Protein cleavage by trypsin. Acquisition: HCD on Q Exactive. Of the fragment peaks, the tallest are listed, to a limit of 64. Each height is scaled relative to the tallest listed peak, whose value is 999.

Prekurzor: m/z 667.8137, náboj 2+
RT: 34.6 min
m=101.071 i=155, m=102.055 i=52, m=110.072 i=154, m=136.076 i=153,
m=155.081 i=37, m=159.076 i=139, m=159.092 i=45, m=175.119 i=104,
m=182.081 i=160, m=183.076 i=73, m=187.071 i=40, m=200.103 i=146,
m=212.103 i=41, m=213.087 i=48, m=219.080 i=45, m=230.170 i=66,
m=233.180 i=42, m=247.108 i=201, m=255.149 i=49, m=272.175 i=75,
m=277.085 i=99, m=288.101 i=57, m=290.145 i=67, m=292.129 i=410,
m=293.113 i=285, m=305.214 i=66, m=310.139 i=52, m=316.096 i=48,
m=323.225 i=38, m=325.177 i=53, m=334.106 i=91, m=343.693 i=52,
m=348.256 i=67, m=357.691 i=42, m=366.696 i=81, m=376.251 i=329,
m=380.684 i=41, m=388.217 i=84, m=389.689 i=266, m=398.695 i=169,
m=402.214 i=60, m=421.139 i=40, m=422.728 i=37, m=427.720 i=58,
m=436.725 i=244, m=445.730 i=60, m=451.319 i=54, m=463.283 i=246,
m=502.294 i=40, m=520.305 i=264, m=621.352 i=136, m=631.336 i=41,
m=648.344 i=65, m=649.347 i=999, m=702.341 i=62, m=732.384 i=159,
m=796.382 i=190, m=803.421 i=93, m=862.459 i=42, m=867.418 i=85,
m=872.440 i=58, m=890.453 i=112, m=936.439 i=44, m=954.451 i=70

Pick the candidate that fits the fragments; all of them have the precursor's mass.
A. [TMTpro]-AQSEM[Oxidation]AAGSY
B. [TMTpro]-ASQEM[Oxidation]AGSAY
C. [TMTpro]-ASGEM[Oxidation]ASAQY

[TMTpro]-ASGEM[Oxidation]ASAQY, candidate C. Count the b and y ions that match: 3 for A, 4 for B and 9 for C.

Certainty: secure, 99%
Interpreted peaks:
- imm(Q), 101.07
- imm(E), 102.06
- imm(Y), 136.08
- internal AS, 159.08
- y1, 182.08
- internal GE, 187.07
- internal AQ, 200.10
- internal M[Oxidation]A, 219.08
- internal EM[Oxidation], 277.09
- y2-H2O, 292.13
- y2-NH3, 293.11
- tag ion, 305.21
- y2, 310.14
- internal GEM[Oxidation]-H2O, 316.10
- internal GEM[Oxidation], 334.11
- a1, 348.26
- b1, 376.25
- internal SGEM[Oxidation], 421.14
- b2, 463.28
- b3-H2O, 502.29
- b3, 520.31
- a4, 621.35
- b4-H2O, 631.34
- b4, 649.35
- b5-CH4SO, 732.38
- b5, 796.38
- b6-CH4SO, 803.42
- b6, 867.42
- b7-CH4SO, 890.45
- b7-H2O, 936.44
- b7, 954.45